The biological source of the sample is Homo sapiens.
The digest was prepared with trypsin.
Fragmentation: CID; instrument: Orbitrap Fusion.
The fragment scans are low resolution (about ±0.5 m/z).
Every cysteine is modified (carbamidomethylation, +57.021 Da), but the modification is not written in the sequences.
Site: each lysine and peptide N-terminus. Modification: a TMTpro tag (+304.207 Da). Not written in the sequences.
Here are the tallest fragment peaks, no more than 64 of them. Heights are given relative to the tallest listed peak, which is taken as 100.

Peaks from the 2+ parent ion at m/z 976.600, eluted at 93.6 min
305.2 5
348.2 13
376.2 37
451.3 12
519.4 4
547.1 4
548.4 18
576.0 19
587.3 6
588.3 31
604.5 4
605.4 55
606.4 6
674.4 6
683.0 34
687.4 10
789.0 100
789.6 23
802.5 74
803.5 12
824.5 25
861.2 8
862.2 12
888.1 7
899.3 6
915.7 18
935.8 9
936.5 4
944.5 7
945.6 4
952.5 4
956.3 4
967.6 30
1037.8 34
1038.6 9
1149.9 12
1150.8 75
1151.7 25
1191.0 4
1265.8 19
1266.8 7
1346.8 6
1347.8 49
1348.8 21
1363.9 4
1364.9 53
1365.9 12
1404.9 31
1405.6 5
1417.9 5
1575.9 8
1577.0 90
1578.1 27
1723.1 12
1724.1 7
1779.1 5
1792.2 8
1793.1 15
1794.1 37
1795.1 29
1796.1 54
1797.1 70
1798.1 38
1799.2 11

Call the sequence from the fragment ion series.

The 2+ precursor at m/z 976.600 corresponds to a neutral mass of 1951.185 Da.

y ions, from the C-terminus, starting at water plus a proton (19.018):
y1 451.3: +432.3 = K(+304.21)
y2 548.4: +97.1 = P
y3 605.4: +57.0 = G
y4 1037.8: +432.4 = K(+304.21)
y5 1150.8: +113.0 = L/I
y6 1265.8: +115.0 = D
y7 1364.9: +99.1 = V
y9 1577.0: +212.1 = a gap that could be D + P, or L/I + V
Between the last y ion and the whole peptide (MH+): 375.2 = A with the terminal +304.21

From the N-terminus, the b series, with one proton (1.007) as its origin:
b1 376.2: +375.2 = A with the terminal +304.21
b3 588.3: +212.1 = a gap that could be D + P, or L/I + V
b4 687.4: +99.1 = V
b5 802.5: +115.1 = D
b6 915.7: +113.2 = L/I
b7 1347.8: +432.1 = K(+304.21)
b8 1404.9: +57.1 = G
Last b -> MH+ - H2O (whole peptide): 529.3 = a gap that could be K(+304.21) + P

Together the steps give A[212.1 Da]VDLKGPK, with each open stretch written as its mass. Leu and Ile weigh the same, so both are written L.

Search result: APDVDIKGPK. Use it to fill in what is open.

PD weighs 212.080, for the gap of 212.1.
Calculated mass 1951.192 Da; observed 1951.185 Da.

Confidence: 99%
Annotated peaks: {"789.0": "y(9)^2", "1577.0": "y(9)", "1150.8": "y(5)", "802.5": "b(5)", "605.4": "y(3)", "1364.9": "y(7)", "1347.8": "b(7)", "376.2": "b(1)", "1037.8": "y(4)", "683.0": "y(7)^2", "588.3": "b(3)", "1404.9": "b(8)", "967.6": "p-18^2", "1578.1": "y(9) isotope", "1151.7": "y(5) isotope", "1348.8": "b(7) isotope", "576.0": "y(5)^2", "1265.8": "y(6)", "915.7": "b(6)", "548.4": "y(2)", "348.2": "a(1)", "803.5": "b(5) isotope", "1365.9": "y(7) isotope", "451.3": "y(1)", "687.4": "b(4)", "1038.6": "y(4) isotope", "1266.8": "y(6) isotope", "1346.8": "y(7)-18", "587.3": "y(3)-18", "606.4": "y(3) isotope"}